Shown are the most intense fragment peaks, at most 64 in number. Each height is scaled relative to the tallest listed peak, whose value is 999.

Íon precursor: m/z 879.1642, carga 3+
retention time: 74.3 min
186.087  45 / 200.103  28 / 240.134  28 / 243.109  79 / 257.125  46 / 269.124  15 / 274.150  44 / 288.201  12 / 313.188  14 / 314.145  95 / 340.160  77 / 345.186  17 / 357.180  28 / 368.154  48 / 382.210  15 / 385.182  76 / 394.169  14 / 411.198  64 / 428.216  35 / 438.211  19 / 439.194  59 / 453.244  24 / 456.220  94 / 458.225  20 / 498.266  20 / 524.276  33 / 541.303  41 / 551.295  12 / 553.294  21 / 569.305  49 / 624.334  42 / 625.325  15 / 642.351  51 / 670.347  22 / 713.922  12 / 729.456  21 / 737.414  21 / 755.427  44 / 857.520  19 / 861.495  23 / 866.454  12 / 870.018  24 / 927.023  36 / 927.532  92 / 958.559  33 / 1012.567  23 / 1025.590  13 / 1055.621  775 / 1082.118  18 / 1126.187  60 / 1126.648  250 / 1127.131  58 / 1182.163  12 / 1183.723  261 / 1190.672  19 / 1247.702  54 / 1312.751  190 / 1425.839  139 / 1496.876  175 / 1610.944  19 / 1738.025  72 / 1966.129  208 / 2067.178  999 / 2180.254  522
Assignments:
m/z 288.201: y2 +LR
m/z 729.456: y6
m/z 857.520: y8 +GA
m/z 958.559: y9 +T
m/z 1055.621: y10 +P
m/z 1183.723: y11 +K
m/z 1312.751: y12 +E
m/z 1425.839: y13 +L
m/z 1496.876: y14 +A
m/z 1738.025: y16 +QL
m/z 927.023: y17++ +D
m/z 1966.129: y18 +L
m/z 2067.178: y19 +T
m/z 2180.254: y20 +I
m/z 200.103: b3 +AAG
m/z 257.125: b4 +G
m/z 385.182: b5 +Q
m/z 456.220: b6 +A
m/z 569.305: b7 +I
m/z 670.347: b8 +T
m/z 1025.590: y19-NH3++
m/z 1082.118: y20-NH3++
m/z 368.154: b5-NH3
m/z 438.211: b6-H2O
m/z 439.194: b6-NH3
m/z 551.295: b7-H2O
m/z 642.351: a8
m/z 186.087: internal GQ
m/z 243.109: internal GGQ
m/z 313.188: internal QAI
m/z 314.145: internal AGGQ
m/z 428.216: internal DQLA
m/z 458.225: internal TLDQ
First choice: AAGGQAITLDQLALEKPTGANTLLLR [0.99]
PTMs: none; Molecular formula: C115H199N33O37; Theoretical neutral mass: 2634.4705 Da; Error: +0.1 ppm; Backbone bonds with an ion: 17 of 25; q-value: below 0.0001; Protein: Large ribosomal subunit protein uL15/eL18 domain-containing protein (SMACR_06165, A0A8S8ZWQ9); Position in protein: 62-87; Termini: one end was not made by the enzyme; Stretches of unproven order: A1-G3, Q11-L12, G19-A20, N21-L24, L25-R26

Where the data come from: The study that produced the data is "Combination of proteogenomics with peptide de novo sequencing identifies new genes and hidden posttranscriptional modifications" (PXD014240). Species sampled: Sordaria macrospora. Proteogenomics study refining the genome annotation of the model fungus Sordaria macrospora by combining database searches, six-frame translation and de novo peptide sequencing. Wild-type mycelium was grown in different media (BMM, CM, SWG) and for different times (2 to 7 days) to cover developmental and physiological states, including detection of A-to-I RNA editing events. Recorded for this sample: strain: R19027 (wild type); genotype: wild type; genome: PRJNA391581; material: mycelium; time: 7 days; medium: BMM liquid medium; method: trypsin digestion, pH 8. Proteolytic enzyme: trypsin.